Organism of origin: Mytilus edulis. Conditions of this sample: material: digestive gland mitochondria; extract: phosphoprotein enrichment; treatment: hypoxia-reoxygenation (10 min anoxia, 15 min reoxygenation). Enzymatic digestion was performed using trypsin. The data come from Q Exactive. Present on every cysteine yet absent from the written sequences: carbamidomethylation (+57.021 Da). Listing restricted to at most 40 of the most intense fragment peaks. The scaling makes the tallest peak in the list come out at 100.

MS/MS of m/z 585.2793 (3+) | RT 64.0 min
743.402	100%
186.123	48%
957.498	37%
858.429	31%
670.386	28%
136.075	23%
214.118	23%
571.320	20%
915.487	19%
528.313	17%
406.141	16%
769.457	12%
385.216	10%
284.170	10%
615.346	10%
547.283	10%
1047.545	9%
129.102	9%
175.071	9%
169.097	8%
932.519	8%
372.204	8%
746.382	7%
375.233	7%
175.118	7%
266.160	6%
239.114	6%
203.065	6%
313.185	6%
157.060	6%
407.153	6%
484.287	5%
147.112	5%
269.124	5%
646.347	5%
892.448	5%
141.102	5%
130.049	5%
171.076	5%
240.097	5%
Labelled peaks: 147.112: y1; 284.170: y2; 385.216: y3; 484.287: y4; 571.320: y5; 670.386: y6; 769.457: y7; 932.519: y8; 1047.545: y9; 203.065: b2; 129.102: y1-H2O; 266.160: y2-H2O; 915.487: y8-NH3; 175.071: a2; 407.153: int. QDY; 136.075: Imm-Y
Top hit: DSTSSTQDYVVSVTHK
Estimated probability: 99%
Modified residues: none
Formula: C73H116N20O30
Mass error: -0.3 ppm
Matched intensity: 33%
Bond coverage: 10 of 15
Protein's organism: Mytilus edulis
Precursor neutral mass: 1752.816 Da
Stretches of unproven order: D1-S2, T3-Q7